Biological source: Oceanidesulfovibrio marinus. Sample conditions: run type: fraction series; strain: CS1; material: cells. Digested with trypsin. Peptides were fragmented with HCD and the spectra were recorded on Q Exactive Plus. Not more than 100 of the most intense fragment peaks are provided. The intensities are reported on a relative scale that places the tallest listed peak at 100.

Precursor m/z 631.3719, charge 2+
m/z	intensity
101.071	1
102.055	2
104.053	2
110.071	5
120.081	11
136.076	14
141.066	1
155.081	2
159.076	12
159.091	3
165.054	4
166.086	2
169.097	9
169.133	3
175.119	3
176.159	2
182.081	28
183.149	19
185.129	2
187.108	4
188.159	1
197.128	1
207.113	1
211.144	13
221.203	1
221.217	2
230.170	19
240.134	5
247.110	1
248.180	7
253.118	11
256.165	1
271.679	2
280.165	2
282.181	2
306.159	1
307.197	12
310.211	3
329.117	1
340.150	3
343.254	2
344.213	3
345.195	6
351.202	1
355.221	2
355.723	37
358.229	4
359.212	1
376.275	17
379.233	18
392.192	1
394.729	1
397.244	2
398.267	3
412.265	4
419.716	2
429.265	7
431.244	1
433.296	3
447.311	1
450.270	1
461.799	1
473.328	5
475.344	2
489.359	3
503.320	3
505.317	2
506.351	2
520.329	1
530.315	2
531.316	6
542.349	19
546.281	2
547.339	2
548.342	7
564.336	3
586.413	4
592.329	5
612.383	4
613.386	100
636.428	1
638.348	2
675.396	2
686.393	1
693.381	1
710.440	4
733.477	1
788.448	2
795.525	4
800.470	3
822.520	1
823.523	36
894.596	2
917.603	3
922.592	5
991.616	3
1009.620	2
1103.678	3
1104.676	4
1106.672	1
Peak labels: y(1)+ +Y (182.08), y(2)+ +A (253.12), y(3)+ +S (340.15), b(1)+ +(tmt)-Q (358.23), b(2)+ +A (429.27), b(3)+ +L (542.35), b(4)+ +A (613.39), b(5)+ +P (710.44), b(6)+ +I (823.52), b(7)+ +V (922.59), b(8)+ +S (1009.62), b(8)-H2O+ (991.62), a(6)+ (795.53), a(7)+ (894.60), internal-ALA (256.17), internal-LAP (282.18), internal-PIV (310.21), internal-PIVS (397.24), immonium Q (101.07), immonium Y (136.08), intact tag (230.17)
Plausible peptides:
  (tmt)-QALAPIVSAY (0.99)
Modified residues: a TMT 6/10/11-plex tag on the N-terminus; Monoisotopic mass: 1260.7281 Da; Precursor mass error: +0.9 ppm; Backbone bonds with an ion: 9 of 9; Measured neutral mass: 1260.729 Da; Peptide ends: one end was not made by the enzyme